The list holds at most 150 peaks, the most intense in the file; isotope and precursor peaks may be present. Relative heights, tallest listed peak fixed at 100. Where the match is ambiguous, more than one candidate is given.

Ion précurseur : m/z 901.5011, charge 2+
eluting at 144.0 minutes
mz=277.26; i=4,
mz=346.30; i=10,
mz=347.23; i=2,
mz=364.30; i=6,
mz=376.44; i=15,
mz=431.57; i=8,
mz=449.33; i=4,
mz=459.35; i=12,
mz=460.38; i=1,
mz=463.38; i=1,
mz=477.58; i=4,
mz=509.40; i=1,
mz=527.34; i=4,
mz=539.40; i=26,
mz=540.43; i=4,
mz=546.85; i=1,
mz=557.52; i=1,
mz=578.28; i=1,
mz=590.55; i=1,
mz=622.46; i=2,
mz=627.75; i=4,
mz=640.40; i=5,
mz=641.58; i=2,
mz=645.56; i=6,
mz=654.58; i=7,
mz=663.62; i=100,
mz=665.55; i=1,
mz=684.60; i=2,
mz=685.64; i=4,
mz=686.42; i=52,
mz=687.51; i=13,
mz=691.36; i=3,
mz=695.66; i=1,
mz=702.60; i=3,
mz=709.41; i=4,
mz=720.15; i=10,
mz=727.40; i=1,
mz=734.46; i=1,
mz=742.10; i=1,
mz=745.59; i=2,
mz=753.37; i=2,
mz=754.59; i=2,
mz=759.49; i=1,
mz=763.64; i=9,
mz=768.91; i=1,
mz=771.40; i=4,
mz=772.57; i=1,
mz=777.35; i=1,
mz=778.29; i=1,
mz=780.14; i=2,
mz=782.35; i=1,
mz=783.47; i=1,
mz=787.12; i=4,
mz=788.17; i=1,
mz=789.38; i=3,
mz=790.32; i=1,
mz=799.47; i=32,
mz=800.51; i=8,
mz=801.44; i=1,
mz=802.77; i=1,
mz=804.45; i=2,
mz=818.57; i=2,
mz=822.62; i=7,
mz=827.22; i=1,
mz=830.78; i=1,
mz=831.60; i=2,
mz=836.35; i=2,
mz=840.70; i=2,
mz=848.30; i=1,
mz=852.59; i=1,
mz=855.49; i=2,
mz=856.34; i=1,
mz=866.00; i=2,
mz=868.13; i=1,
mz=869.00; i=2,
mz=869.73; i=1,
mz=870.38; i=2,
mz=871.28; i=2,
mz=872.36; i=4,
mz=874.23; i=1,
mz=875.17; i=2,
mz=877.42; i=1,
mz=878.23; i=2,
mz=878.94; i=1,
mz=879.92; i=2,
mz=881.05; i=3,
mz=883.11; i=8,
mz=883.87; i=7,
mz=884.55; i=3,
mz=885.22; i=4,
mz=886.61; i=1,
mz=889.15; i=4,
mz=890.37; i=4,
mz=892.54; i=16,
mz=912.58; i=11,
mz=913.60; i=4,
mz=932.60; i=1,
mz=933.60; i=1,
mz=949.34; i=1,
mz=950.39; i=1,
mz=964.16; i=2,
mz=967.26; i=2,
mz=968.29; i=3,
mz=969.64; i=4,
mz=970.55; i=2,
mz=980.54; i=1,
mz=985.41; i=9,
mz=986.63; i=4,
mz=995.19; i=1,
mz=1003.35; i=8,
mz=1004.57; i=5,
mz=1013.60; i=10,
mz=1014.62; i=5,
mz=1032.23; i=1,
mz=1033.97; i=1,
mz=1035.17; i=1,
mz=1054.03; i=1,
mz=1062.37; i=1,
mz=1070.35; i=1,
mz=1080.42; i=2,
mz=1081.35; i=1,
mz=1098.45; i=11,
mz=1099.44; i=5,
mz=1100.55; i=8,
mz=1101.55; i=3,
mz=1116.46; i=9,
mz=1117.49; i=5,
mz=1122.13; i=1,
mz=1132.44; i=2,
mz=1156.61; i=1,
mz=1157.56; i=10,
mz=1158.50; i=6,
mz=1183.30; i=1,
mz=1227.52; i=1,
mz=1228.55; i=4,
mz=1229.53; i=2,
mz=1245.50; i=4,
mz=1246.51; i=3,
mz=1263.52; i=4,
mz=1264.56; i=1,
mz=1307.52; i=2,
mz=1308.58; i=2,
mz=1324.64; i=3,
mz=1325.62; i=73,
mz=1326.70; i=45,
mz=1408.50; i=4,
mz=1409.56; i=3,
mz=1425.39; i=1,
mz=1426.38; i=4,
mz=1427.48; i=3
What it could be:
1. FESLPAGSTLIFYK(+229.16) | 99%
Mods: a TMT 6/10/11-plex tag on K14
Molecular formula: C84[13C]4H133N16[15N]O23
Theoretical neutral mass: 1800.9865 Da
Backbone bonds with an ion: 12 of 13
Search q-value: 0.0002
Peak labels: y10²⁺ at 663.62; y10 at 1325.62; y3 at 686.42; y10 isotope at 1326.70; y4 at 799.47; y2 at 539.40; parent-H2O²⁺ at 892.54; y1 at 376.44; y3 isotope at 687.51; b4-H2O at 459.35; b11-H2O at 1098.45; y5 at 912.58; y11²⁺ at 720.15; y8 at 1157.56; b3-H2O at 346.30; y6 at 1013.60; y12²⁺ at 763.64; b11 at 1116.46; b10-H2O at 985.41; b10 at 1003.35; y4 isotope at 800.51; y7 at 1100.55; y8 isotope at 1158.50; b3 at 364.30; y6 isotope at 1014.62; b11 isotope at 1117.49; b11-H2O isotope at 1099.44; a4 at 449.33; b12-H2O at 1245.50; b9 at 890.37; b2 at 277.26; b12 at 1263.52; y5 isotope at 913.60; y9 at 1228.55; b9-H2O at 872.36; y2 isotope at 540.43; b8-H2O at 771.40; b8 at 789.38; y7 isotope at 1101.55; b12-H2O isotope at 1246.51; y9 isotope at 1229.53; b8-H2O isotope at 772.57; b8 isotope at 790.32; b4-H2O isotope at 460.38; b12 isotope at 1264.56

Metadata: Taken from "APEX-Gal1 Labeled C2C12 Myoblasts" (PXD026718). Sample from Mus musculus. Recorded for this sample: strain: C2C12; material: myoblast cells; treatment: APEX-galectin-1 proximity labeling; extract: streptavidin enrichment of biotinylated proteins. Protease: trypsin. Fragmentation by CID; spectra measured on Orbitrap Fusion. MS2 resolution: low (0.5 m/z tolerance).